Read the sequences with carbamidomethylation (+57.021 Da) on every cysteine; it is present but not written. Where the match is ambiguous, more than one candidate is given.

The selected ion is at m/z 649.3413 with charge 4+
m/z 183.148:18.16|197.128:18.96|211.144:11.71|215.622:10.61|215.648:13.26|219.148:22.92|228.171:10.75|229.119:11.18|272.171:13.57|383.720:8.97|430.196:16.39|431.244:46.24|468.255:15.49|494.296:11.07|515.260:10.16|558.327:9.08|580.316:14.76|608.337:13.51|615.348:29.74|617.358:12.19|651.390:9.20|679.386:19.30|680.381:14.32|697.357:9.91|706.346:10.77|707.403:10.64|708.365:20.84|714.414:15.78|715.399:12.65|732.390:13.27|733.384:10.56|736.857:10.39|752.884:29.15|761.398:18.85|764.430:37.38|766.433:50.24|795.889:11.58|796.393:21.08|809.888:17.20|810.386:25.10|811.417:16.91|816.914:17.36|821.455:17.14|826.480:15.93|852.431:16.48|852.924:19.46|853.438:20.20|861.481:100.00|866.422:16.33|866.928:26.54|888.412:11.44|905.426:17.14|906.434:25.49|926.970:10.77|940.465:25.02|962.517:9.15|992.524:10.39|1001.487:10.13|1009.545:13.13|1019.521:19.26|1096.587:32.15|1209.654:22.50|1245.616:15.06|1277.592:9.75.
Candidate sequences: {"KVEFLDTTLRDGEQTPGVNFSIK": "fairly confident, 90%"}
Mods: none; Explained intensity: 28%; Cleavages seen: 10 of 22; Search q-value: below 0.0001; Source protein: 2-isopropylmalate synthase (leuA, A0AAX1K392); Residues: 3-25; Taxon: Streptococcus mutans; Measured neutral mass: 2593.336 Da; Residues whose order the peaks leave open: K1-V2, E3-L5, T7-E13, F20-K23
Explained peaks:
211.144  b2-NH3
228.171  b2
431.244  y8^2+
494.296  y4
515.260  internal PGVNF
608.337  y5
617.358  b5
707.403  y6
732.390  b6
752.884  b13^2+
764.430  y7
816.914  b14^2+
861.481  y8
962.517  y9

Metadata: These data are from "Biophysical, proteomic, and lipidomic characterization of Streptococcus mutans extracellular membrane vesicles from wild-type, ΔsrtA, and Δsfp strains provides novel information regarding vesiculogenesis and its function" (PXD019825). The sample was obtained from Streptococcus mutans serotype C. Sample conditions: material: cytoplasmic membrane; medium: Terleckyj defined medium; genotype: srtA deletion. Enzyme: trypsin. The spectra were recorded on Q Exactive HF.